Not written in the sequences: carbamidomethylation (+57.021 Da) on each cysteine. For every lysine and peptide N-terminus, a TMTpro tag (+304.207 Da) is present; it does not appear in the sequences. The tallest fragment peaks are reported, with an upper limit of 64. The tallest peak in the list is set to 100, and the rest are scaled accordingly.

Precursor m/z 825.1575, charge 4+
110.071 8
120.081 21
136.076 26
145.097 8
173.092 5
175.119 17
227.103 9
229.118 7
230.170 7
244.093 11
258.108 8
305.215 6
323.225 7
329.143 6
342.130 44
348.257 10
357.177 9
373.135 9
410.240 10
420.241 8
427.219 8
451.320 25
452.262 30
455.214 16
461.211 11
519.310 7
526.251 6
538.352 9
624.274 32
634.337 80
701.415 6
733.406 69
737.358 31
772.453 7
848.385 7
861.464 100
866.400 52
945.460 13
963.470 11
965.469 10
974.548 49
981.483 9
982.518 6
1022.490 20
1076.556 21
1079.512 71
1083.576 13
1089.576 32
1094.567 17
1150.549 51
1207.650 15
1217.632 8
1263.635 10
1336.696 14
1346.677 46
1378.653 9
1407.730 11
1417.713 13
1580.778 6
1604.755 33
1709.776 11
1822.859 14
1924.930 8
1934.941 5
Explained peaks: [(136.08, "imm(Y)"), (175.12, "y1"), (227.10, "internal PE"), (229.12, "internal ID"), (244.09, "internal DQ"), (258.11, "internal QE"), (305.22, "whole tag"), (329.14, "internal QEA"), (342.13, "internal PED"), (357.18, "internal QID"), (373.14, "internal DQE"), (420.24, "b1"), (455.21, "internal LPED"), (461.21, "y4"), (519.31, "b2"), (526.25, "internal PEDIA"), (624.27, "y5"), (634.34, "b3"), (733.41, "b4"), (737.36, "y6"), (848.39, "y7-H2O"), (861.46, "b5"), (866.40, "y7"), (965.47, "y8"), (974.55, "b6"), (1022.49, "y9"), (1079.51, "y10"), (1089.58, "b7"), (1150.55, "y11"), (1217.63, "b8"), (1263.64, "y12"), (1346.68, "b9"), (1378.65, "y13"), (1417.71, "b10"), (1580.78, "b11"), (1604.76, "y15")]
Possible identities:
1. DVDVQIDQEAYLPEDIAGGVEIYNGDR	99%
Modifications: only the fixed ones | Molecular formula: C137[13C]7H222N34[15N]2O52 | Calculated monoisotopic mass: 3296.6009 Da | Precursor error: -0.0 ppm | Explained intensity: 74% | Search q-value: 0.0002 | Protein: ATPase H+ transporting V1 subunit E1 (Atp6v1e1, A0A8I6GFS9) | Order not shown by the fragments: P13-E14, N24-D26

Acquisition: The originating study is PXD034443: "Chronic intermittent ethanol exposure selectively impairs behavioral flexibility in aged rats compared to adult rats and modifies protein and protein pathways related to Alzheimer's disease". Organism(s): Rattus norvegicus. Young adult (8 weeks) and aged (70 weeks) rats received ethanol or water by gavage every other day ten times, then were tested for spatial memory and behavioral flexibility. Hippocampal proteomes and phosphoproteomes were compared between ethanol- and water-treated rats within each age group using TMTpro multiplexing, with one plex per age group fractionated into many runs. Experimental condition: material: hippocampus; time: young adult (8 weeks old at start); tmt mix: ethanol gavage and water gavage rats; fraction: 8. Proteolytic enzyme: trypsin. The experiment used Q Exactive HF as its mass spectrometer.